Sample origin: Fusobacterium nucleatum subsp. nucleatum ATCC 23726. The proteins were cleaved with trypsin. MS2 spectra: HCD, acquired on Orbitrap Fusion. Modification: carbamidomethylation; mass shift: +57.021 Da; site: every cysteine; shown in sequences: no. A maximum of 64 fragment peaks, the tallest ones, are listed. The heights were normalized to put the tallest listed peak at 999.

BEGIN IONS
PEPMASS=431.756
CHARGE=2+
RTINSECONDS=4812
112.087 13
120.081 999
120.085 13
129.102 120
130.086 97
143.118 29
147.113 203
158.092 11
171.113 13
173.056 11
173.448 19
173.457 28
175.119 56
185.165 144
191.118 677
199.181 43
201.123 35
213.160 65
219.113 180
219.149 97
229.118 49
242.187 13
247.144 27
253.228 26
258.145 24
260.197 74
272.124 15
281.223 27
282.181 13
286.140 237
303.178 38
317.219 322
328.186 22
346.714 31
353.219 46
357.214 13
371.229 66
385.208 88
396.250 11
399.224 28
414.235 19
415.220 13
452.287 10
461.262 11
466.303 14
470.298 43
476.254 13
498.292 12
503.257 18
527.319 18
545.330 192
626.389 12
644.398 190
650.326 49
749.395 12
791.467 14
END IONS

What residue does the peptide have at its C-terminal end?
K (lysine).

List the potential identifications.
AFVLDGLK
Posterior probability: 99%

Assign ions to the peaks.
147.113 y1 | 260.197 y2 | 317.219 y3 | 545.330 y5 | 644.398 y6 | 791.467 y7 | 219.113 b2 | 129.102 y1-H2O | 130.086 y1-NH3 | 242.187 y2-H2O | 414.235 y4-H2O | 415.220 y4-NH3 | 527.319 y5-H2O | 626.389 y6-H2O | 191.118 a2 | 143.118 internal GL-CO | 171.113 internal GL | 173.056 internal DG | 185.165 internal VL-CO | 201.123 internal LD-CO | 213.160 internal VL | 219.149 internal FV-CO | 229.118 internal LD | 247.144 internal FV | 286.140 internal LDG | 328.186 internal VLD | 385.208 internal VLDG | 399.224 internal LDGL | 120.081 immonium F

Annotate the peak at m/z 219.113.
For m/z 219.113, the assignment is b2: the first 2 residues (AF), charge 1+.

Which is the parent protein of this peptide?
D-glycero-beta-D-manno-heptose 1-phosphate adenylyltransferase (rfaE2, A0A3P1VU69), residues 77 to 84 (not unique: other genes encoding it, 1).